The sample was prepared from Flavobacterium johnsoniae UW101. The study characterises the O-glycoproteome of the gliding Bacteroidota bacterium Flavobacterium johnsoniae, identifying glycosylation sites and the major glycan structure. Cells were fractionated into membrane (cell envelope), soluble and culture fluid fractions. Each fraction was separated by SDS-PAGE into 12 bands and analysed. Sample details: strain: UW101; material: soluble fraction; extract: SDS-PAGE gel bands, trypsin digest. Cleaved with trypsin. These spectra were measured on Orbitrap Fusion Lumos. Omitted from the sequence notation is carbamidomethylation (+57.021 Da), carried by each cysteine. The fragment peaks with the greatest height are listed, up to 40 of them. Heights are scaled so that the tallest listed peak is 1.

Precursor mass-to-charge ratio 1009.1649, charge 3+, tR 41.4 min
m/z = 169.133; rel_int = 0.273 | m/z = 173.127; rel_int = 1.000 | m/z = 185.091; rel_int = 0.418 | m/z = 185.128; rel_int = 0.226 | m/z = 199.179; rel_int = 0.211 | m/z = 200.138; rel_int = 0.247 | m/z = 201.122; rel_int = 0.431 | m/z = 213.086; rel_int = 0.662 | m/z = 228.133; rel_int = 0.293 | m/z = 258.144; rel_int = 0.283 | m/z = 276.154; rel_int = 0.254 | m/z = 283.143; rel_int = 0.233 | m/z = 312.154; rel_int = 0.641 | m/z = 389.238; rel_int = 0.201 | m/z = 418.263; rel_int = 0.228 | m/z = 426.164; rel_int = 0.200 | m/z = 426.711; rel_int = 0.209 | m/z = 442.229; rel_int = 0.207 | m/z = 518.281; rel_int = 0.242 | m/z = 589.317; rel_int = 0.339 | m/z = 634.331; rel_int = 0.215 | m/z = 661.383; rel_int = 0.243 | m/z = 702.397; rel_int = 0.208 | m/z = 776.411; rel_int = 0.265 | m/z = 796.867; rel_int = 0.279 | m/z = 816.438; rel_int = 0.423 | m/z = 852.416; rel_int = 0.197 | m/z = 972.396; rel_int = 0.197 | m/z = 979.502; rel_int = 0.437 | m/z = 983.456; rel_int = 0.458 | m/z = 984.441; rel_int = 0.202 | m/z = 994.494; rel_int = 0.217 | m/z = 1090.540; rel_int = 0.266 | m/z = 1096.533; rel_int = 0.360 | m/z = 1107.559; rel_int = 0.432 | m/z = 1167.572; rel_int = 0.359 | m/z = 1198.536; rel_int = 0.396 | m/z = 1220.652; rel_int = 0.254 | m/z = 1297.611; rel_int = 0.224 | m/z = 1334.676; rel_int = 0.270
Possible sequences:
#1 SLADKHEAMIAFYDVNIQYNLAELEK, probability 0.99
PTMs: none | Elemental formula: C136H209N33O43S | Calculated mass: 3024.4903 Da | Precursor error: -5.7 ppm | Share of listed intensity explained: 67% | Observed mass: 3024.473 Da | Order not shown by the fragments: S1-L2, A3-K5, H6-A8, F12-D14, E25-K26
Fragment assignments: 276.154 = y2 | 389.238 = y3 | 518.281 = y4 | 589.317 = y5 | 702.397 = y6 | 816.438 = y7 | 979.502 = y8 | 1107.559 = y9 | 1220.652 = y10 | 1334.676 = y11 | 201.122 = b2 | 258.144 = b5++ | 852.416 = b8 | 426.711 = b8++ | 983.456 = b9 | 1096.533 = b10 | 1167.572 = b11 | 796.867 = b14++ | 1090.540 = y9-NH3 | 634.331 = b6-H2O | 1297.611 = b12-NH3 | 173.127 = a2 | 185.128 = int. LA | 200.138 = int. NI-CO | 228.133 = int. NI | 426.164 = int. FYD | 442.229 = int. DVNI